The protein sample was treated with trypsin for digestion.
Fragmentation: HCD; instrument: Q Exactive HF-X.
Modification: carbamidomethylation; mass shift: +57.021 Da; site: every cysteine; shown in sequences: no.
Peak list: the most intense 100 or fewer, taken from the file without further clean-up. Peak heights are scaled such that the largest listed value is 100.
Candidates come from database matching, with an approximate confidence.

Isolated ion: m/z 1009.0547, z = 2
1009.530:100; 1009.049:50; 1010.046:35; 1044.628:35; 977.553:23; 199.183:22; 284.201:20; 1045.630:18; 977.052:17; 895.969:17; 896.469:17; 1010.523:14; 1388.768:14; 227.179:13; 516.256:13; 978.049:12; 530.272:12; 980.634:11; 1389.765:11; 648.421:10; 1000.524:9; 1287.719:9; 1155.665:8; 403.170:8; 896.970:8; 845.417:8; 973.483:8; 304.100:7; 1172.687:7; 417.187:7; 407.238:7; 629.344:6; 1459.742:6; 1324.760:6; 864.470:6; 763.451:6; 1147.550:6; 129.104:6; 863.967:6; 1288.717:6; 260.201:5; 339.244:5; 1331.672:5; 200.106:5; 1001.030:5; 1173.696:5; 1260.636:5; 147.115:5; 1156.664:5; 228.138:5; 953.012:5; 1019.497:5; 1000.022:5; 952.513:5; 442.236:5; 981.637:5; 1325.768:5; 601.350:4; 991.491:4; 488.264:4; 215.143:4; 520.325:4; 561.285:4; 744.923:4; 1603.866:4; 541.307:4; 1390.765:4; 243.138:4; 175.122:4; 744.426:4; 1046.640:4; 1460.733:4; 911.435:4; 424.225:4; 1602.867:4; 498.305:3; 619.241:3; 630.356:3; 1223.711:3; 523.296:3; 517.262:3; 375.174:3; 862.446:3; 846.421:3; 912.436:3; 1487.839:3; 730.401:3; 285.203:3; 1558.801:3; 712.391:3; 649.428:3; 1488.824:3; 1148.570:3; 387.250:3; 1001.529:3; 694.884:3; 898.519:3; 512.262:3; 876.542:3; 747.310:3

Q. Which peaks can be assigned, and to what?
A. 147.12 -> y1 +K, 260.20 -> y2 +I, 407.24 -> y3 +M[Oxidation], 520.33 -> y4 +L, 648.42 -> y5 +K, 763.45 -> y6 +D, 876.54 -> y7 +L, 1044.63 -> y9 +PA, 1172.69 -> y10 +Q, 1287.72 -> y11 +D, 1388.77 -> y12 +T, 694.88 -> y12^2, 1487.84 -> y13 +V, 744.43 -> y13^2, 1602.87 -> y14 +D, 895.97 -> y16^2 +GM, 952.51 -> y17^2 +I, 227.18 -> b2 +II, 284.20 -> b3 +G, 530.27 -> b5 +MD, 629.34 -> b6 +V, 845.42 -> b8 +TD, 973.48 -> b9 +Q, 129.10 -> y1-18, 980.63 -> y9-64, 1155.67 -> y10-17, 1223.71 -> y11-64, 1324.76 -> y12-64, 863.97 -> y16-64^2, 512.26 -> b5-18, 199.18 -> a2, 601.35 -> a6, 977.05 -> prec-64^2, 1009.05 -> prec^2, 304.10 -> internal GMD, 403.17 -> internal GMDV, 417.19 -> internal IGMD, 285.20 -> b3 M+1, 649.43 -> y5 M+1, 744.92 -> y13^2 M+1, 846.42 -> b8 M+1, 864.47 -> y16-64^2 M+1, 896.47 -> y16^2 M+1, 896.97 -> y16^2 M+2, 953.01 -> y17^2 M+1, 977.55 -> prec-64^2 M+1, 978.05 -> prec-64^2 M+2, 981.64 -> y9-64 M+1, 1045.63 -> y9 M+1, 1046.64 -> y9 M+2, 1156.66 -> y10-17 M+1, 1173.70 -> y10 M+1, 1288.72 -> y11 M+1, 1325.77 -> y12-64 M+1, 1389.77 -> y12 M+1, 1390.77 -> y12 M+2, 1603.87 -> y14 M+1

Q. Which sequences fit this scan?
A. IIGMDVTDQPALDKLM[Oxidation]IK
P(correct): 99%

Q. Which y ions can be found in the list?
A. y1, y2, y3, y4, y5, y6, y7, y9, y10, y11, y12, y13, y14, y16 and y17.

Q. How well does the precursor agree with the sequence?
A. The theoretical m/z is 1009.0390, which gives an error of +15.5 ppm.